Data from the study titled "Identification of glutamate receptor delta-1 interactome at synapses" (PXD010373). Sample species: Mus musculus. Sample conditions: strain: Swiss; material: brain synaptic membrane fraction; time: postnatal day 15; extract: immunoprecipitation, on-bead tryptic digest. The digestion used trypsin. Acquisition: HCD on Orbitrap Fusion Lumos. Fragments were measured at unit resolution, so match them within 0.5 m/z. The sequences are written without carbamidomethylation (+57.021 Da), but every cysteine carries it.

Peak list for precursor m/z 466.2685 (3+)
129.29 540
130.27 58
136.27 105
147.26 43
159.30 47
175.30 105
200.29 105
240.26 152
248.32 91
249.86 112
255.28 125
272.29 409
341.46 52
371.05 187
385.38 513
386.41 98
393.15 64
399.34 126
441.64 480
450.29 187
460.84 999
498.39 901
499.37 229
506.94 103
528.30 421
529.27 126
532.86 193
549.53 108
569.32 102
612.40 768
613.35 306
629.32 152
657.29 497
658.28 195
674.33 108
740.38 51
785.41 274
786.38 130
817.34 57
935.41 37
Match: RELEEKNILPR (confidence 99%)
PTMs: none; Chemical formula: C60H105N19O19; Monoisotopic mass: 1395.7834 Da; Intensity explained: 70%; Bond coverage: 8 of 10; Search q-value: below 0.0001; Protein match: Phosphatase and actin regulator 1 (Phactr1, Q2M3X8); Protein positions: 435-445; Observed mass: 1395.784 Da
Explained peaks: y1 (175.30); y2 (272.29); y3 (385.38); y4 (498.39); y4++ (249.86); y5 (612.40); y6 (740.38); y6++ (371.05); b3 (399.34); b3++ (200.29); b4 (528.30); b5 (657.29); b6 (785.41); b6++ (393.15); b7++ (450.29); b8++ (506.94); y2-NH3 (255.28); a1 (129.29); y3 isotope (386.41); y4 isotope (499.37); b4 isotope (529.27); y5 isotope (613.35); b5 isotope (658.28); b6 isotope (786.38)